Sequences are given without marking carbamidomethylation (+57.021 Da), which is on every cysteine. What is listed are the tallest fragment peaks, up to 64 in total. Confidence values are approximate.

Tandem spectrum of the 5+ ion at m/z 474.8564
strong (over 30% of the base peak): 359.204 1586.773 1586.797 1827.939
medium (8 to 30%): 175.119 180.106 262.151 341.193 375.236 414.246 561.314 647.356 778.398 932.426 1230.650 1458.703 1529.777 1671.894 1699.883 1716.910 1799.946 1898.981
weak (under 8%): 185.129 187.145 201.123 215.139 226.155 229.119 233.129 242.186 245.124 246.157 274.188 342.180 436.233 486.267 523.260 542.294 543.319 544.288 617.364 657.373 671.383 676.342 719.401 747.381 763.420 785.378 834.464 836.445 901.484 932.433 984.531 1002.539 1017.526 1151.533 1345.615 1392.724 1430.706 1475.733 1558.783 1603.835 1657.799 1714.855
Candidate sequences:
1. LKGQDASVEHDIVHGLQALPSR (prob. 99%)
Theoretical neutral mass: 2369.2452 Da
Precursor error: +0.2 ppm
Matched intensity: 54%
Bonds covered: 11 of 21
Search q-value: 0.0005
Residues the ladder does not order: L1-K2, G3-D5, A6-V13
Assigned peaks: 175.119 -> y1, 180.106 -> y3++, 185.129 -> internal AL, 201.123 -> internal VE-CO, 229.119 -> internal VE, 242.186 -> b2, 245.124 -> y2-NH3, 262.151 -> y2, 341.193 -> y3-H2O, 342.180 -> y3-NH3, 359.204 -> y3, 436.233 -> internal HGLQ, 542.294 -> b5, 671.383 -> y6, 1392.724 -> b13, 1529.777 -> b14, 1586.797 -> b15, 1671.894 -> a16, 1699.883 -> b16, 1799.946 -> a17, 1827.939 -> b17, 1898.981 -> b18

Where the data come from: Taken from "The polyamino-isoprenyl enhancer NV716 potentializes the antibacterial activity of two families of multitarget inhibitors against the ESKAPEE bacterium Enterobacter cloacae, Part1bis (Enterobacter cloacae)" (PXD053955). The sample was sourced from Enterobacter cloacae. Experimental condition: strain: ATCC 23355; material: cell lysate; extract: streptavidin enrichment of click-labelled proteins. Enzyme: trypsin. The data come from Q Exactive Plus. Charge deconvolution was applied to those fragments whose charge was readable.